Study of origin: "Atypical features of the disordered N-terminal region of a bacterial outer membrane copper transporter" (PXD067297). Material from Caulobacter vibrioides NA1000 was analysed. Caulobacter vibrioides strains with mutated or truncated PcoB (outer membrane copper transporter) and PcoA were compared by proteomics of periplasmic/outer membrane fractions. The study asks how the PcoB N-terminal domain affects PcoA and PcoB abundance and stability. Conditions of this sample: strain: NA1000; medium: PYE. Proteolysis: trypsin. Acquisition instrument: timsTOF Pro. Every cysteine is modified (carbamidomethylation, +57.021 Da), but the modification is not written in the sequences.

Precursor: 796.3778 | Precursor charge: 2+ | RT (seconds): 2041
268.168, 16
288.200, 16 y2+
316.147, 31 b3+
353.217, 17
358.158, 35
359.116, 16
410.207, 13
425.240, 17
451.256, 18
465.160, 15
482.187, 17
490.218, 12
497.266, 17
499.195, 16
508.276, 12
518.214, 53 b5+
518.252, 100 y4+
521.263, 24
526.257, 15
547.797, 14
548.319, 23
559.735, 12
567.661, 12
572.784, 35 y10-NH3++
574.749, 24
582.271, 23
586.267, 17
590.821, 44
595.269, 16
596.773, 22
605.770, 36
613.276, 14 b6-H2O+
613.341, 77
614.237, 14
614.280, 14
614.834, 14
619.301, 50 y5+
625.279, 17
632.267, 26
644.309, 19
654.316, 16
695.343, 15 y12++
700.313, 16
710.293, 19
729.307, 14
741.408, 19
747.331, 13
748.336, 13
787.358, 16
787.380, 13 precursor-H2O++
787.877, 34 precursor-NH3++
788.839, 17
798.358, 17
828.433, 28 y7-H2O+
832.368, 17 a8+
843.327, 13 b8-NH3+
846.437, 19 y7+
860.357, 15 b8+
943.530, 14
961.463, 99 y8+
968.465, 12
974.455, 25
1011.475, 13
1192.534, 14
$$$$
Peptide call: SDIDSLDNITN(deam)DLR, 95%
Modified residues: deamidation on N11
Elemental formula: C64H106N18O29
Monoisotopic mass: 1590.7373 Da
Share of listed intensity explained: 38%
Backbone bonds with an ion: 9 of 13
From protein: TonB-dependent receptor (CCNA_03248, A0A0H3CB68)
Location: 411-424
Neutral mass: 1590.741 Da
Residues the ladder does not order: S1-D2, D4-S5, N11-D12, L13-R14